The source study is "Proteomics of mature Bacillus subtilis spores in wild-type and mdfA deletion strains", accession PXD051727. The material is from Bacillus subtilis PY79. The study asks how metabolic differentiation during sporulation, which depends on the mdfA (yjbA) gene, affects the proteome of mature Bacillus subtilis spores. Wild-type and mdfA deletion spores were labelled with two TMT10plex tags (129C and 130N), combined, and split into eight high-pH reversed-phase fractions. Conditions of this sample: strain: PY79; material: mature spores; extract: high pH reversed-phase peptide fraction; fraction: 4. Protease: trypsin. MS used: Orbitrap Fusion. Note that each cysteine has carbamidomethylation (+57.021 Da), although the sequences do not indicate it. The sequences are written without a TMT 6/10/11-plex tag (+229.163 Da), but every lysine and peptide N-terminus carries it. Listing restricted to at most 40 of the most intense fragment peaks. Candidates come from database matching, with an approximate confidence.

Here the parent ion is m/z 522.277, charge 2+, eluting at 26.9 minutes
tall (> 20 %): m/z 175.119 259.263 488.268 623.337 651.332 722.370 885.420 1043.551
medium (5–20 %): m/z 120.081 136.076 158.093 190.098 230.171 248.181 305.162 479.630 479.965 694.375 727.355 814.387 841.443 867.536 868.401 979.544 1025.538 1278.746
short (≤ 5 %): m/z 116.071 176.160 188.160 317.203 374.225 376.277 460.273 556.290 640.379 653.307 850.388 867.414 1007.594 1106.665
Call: SGNYAFR [very strong, 99%]
Molecular formula: C44[13C]4H71N12[15N]O13
Cleavages seen: 6 of 6
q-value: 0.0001
Protein's organism: Bacillus subtilis
Precursor neutral mass: 1042.539 Da
Stretches of unproven order: none
Matched peaks: 1043.55 -> p; 651.33 -> b4; 488.27 -> b3; 722.37 -> b5; 175.12 -> y1; 623.34 -> a4; 230.17 -> tag ion; 120.08 -> immonium F; 136.08 -> immonium Y; 694.38 -> a5; 305.16 -> y2-NH3; 727.36 -> y6; 158.09 -> y1-NH3; 460.27 -> a3; 317.20 -> b1; 556.29 -> y4; 374.23 -> b2; 653.31 -> y5-NH3